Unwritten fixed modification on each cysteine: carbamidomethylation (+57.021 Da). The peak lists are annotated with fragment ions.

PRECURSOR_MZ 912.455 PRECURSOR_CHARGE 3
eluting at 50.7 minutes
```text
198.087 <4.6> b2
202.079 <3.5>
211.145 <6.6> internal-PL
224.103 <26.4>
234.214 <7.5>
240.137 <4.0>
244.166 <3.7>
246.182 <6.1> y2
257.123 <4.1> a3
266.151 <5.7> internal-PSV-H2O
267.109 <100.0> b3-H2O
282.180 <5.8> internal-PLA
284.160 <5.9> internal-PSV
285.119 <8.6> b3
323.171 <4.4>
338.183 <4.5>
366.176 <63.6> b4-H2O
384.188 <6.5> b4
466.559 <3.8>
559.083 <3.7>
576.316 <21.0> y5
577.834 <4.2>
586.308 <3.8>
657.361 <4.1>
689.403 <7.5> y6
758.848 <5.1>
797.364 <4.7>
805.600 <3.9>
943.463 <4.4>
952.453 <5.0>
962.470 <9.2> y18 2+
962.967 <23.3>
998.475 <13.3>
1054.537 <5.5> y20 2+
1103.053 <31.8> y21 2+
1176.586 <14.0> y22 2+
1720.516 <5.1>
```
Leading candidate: [Carbamyl]-GPSVFPLAPCSRSTSESTAALGCLVK (probable, 90%)
Matched intensity: 69%; Cleavages seen: 9 of 25; Precursor neutral mass: 2734.343 Da

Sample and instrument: Sampled organism(s): Homo sapiens. Sample details: material: lung tissue; clinical group: lung squamous cell carcinoma tumor; method: label-free LC-MS/MS, Q Exactive, basic reversed-phase fractionation; fraction: bRPLC fraction 11. Proteins were digested with trypsin. Dissociation method: HCD.